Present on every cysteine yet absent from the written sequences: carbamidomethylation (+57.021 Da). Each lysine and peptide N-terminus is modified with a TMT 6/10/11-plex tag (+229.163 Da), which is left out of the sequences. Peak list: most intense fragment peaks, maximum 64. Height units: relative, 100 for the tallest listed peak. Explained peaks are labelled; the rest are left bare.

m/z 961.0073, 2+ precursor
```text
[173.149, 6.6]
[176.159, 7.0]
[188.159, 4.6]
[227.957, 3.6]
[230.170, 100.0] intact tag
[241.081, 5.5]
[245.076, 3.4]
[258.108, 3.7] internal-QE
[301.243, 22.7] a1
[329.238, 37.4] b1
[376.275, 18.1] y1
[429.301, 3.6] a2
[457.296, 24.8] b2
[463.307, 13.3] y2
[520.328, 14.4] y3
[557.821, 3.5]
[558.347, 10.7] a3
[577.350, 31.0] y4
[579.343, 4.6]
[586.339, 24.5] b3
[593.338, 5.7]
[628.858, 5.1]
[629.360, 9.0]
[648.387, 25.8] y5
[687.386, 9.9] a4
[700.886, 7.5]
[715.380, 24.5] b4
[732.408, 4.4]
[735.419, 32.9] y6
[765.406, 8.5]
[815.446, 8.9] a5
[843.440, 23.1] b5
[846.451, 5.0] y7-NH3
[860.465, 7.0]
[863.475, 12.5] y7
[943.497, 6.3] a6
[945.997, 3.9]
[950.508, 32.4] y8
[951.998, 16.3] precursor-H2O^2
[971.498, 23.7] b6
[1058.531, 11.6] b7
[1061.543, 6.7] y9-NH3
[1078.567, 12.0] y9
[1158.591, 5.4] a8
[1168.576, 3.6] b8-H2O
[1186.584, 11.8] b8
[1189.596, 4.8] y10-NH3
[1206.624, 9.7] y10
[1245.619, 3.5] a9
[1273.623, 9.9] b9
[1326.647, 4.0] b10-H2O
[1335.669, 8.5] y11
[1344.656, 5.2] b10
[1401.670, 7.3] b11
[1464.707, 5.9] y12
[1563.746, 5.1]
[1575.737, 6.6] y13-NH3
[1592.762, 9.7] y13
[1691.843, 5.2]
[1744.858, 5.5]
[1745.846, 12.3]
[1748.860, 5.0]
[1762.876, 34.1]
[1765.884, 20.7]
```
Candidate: VQEQ[Deamidated]QQSQSAGGSK (very high)
Mods: deamidation on Q4
Precursor mass error: +2.4 ppm
Intensity explained: 79%
Source protein: LD38046p (Ipod, Q9W2X1)
Position in protein: 291-304
Measured neutral mass: 1920.000 Da
Residues whose order the peaks leave open: none

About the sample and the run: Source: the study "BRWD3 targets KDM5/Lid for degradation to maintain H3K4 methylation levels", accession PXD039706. Origin (species): Drosophila melanogaster. Conditions of this sample: material: embryos; time: 18-24 h after egg laying; extract: anti-HA immunoprecipitation; mixed conditions: BRWD3-HA IP and Oregon-R control IP, 3 replicates each. The proteins had been digested by trypsin. The mass spectrometer used was Orbitrap Fusion, with HCD as the fragmentation method.